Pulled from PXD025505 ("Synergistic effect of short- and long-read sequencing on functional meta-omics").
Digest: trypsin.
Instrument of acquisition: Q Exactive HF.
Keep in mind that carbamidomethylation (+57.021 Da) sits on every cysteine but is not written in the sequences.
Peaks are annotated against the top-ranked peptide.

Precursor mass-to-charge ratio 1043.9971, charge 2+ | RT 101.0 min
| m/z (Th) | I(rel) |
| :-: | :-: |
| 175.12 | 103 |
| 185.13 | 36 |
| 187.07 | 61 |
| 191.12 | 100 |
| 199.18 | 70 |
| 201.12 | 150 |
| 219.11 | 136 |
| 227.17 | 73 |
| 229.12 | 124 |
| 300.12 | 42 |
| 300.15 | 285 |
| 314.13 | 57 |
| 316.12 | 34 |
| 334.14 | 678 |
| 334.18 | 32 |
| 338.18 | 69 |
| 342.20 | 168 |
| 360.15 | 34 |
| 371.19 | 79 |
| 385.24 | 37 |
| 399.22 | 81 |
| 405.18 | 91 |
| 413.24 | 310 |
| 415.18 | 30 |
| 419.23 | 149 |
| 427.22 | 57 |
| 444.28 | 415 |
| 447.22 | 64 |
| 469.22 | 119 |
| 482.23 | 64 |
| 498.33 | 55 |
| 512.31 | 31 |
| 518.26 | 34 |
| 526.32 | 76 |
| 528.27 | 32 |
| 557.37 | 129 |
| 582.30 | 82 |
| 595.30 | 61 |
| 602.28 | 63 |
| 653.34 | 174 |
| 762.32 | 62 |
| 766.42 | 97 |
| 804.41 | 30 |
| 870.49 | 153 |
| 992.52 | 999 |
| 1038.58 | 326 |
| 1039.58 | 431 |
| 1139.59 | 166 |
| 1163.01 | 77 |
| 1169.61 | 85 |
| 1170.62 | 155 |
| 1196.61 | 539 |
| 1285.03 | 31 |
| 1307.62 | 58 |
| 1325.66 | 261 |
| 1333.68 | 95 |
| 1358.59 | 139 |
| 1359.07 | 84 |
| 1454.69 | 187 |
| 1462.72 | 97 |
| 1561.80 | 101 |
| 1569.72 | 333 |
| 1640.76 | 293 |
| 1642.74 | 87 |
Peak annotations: {"175.12": "y1 +R", "338.18": "y2 +Y", "469.22": "y3 +M", "582.30": "y4 +L", "653.34": "y5 +A", "766.42": "y6 +I", "992.52": "y8 +PE", "1139.59": "y9 +F", "1196.61": "y10 +G", "1325.66": "y11 +E", "1454.69": "y12 +E", "1569.72": "y13 +D", "1640.76": "y14 +A", "219.11": "b2 +FA", "334.14": "b3 +D", "447.22": "b4 +I", "518.26": "b5 +A", "762.32": "b7 +DE", "191.12": "a2", "419.23": "a4", "185.13": "IA internal", "187.07": "AD internal", "201.12": "DI-CO internal", "229.12": "DI internal", "300.15": "ADI internal", "371.19": "ADIA internal", "415.18": "DIAD internal"}
Sequence: FADIADEEGFPEIALMYR
Confidence in the match: high
Modified residues: none
Elemental formula: C95H139N21O30S
Theoretical neutral mass: 2085.9717 Da
Precursor mass error: +3.8 ppm
Explained intensity: 58%
Bond coverage: 15 of 17
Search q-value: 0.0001
Neutral mass: 2085.980 Da
Residues the ladder does not order: F1-A2, P11-E12
Probable co-eluting peptide: LLDAIVEYMPAPTDIPSIK (2+, m/z 1043.56): b2 227.17, b3 342.20, b4 413.24, y4 444.28, b5 526.32, y5 557.37, y8 870.49, y10 1038.58